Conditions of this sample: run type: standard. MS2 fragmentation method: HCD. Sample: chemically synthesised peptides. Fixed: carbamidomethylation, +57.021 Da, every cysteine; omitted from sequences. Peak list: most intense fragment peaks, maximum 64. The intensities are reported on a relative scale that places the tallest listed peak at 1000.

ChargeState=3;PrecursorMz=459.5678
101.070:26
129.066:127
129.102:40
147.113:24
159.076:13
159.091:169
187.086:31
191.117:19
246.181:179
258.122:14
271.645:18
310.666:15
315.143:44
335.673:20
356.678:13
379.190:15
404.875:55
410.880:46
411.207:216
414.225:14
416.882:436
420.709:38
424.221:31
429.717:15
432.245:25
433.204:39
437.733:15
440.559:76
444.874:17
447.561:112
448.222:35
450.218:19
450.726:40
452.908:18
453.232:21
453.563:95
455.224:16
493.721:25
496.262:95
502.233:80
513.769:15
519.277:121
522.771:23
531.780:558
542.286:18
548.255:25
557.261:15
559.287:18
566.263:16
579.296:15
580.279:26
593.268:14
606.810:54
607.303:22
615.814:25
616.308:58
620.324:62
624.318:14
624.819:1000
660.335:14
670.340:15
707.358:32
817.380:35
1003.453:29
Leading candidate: GAWARQSTSADVK [99%]
PTMs: none
Elemental formula: C58H93N19O20
Precursor mass error: -2.1 ppm
Share of listed intensity explained: 76%
Annotation:
101.070:26 "a2"
129.066:127 "b2"
129.102:40 "y1-H2O"
147.113:24 "y1"
159.076:13 "int SA"
159.091:169 "imm(W)"
187.086:31 "unknown"
191.117:19 "unknown"
246.181:179 "y2"
258.122:14 "int AW"
271.645:18 "b5²⁺"
310.666:15 "y6²⁺"
315.143:44 "b3"
335.673:20 "b6²⁺"
356.678:13 "unknown"
379.190:15 "b7²⁺"
404.875:55 "unknown"
410.880:46 "unknown"
411.207:216 "unknown"
414.225:14 "int WAR"
416.882:436 "y11³⁺"
420.709:38 "b8-H2O²⁺"
424.221:31 "unknown"
429.717:15 "b8²⁺"
432.245:25 "y4"
433.204:39 "unknown"
437.733:15 "unknown"
440.559:76 "y12³⁺"
444.874:17 "unknown"
447.561:112 "unknown"
448.222:35 "unknown"
450.218:19 "unknown"
450.726:40 "unknown"
452.908:18 "unknown"
453.232:21 "unknown"
453.563:95 "p-H2O³⁺"
455.224:16 "unknown"
493.721:25 "unknown"
496.262:95 "y9²⁺"
502.233:80 "unknown"
513.769:15 "unknown"
519.277:121 "y5"
522.771:23 "y10-H2O²⁺"
531.780:558 "y10²⁺"
542.286:18 "b5"
548.255:25 "unknown"
557.261:15 "b11-H2O²⁺"
559.287:18 "unknown"
566.263:16 "b11²⁺"
579.296:15 "unknown"
580.279:26 "unknown"
593.268:14 "unknown"
606.810:54 "unknown"
607.303:22 "unknown"
615.814:25 "y11-H2O²⁺"
616.308:58 "y11-NH3²⁺"
620.324:62 "y6"
624.318:14 "unknown"
624.819:1000 "y11²⁺"
660.335:14 "y12²⁺"
670.340:15 "b6"
707.358:32 "y7"
817.380:35 "unknown"
1003.453:29 "unknown"